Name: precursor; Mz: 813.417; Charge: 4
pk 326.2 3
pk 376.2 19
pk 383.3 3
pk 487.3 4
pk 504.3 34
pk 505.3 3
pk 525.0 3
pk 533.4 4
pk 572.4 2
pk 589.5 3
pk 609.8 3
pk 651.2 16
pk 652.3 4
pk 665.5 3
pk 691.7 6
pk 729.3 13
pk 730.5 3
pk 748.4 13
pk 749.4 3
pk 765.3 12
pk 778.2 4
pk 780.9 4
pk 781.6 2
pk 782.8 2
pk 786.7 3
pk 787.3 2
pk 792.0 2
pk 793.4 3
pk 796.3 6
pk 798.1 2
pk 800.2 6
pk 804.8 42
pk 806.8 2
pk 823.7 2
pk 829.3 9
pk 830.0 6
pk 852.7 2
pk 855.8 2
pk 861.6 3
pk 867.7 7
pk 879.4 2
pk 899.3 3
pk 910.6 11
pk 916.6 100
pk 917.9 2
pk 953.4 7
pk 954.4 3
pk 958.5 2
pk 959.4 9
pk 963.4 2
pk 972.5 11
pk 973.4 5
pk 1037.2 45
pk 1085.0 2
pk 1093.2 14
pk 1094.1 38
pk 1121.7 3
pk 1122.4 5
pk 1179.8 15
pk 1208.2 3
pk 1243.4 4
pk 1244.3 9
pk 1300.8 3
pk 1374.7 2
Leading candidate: (tmt)-EAEGC(cam)GTVALLLEHSFELGDGANFQK(tmt)
Chance of being right: 99%
Also possible: nothing close
PTMs: a TMT 6/10/11-plex tag on the N-terminus, carbamidomethylation on C5 and a TMT 6/10/11-plex tag on K26; Formula: C137[13C]8H226N34[15N]2O46S; Calculated monoisotopic mass: 3249.6382 Da; Share of listed intensity explained: 32%; Cleavages seen: 8 of 25; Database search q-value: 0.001; From protein: ER membrane protein complex subunit 10 (Emc10, Q3TAS6); Location: 45-70; Organism: Mus musculus; Neutral mass: 3249.639 Da; Order not shown by the fragments: E1-F16, L18-D20
Peak labels: 376.2 [y1], 504.3 [y2], 651.2 [y3], 765.3 [y4], 972.5 [b16²⁺], 1037.2 [b17²⁺], 1179.8 [b20²⁺], 1208.2 [b21²⁺], 1300.8 [b23²⁺], 487.3 [y2-NH3], 748.4 [y4-NH3 or a5], 505.3 [y2 13C], 652.3 [y3 13C]

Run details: Sampled organism(s): Mus musculus. Proteins were digested with trypsin. Fragmentation type: CID. Fragment tolerance: 0.5 m/z.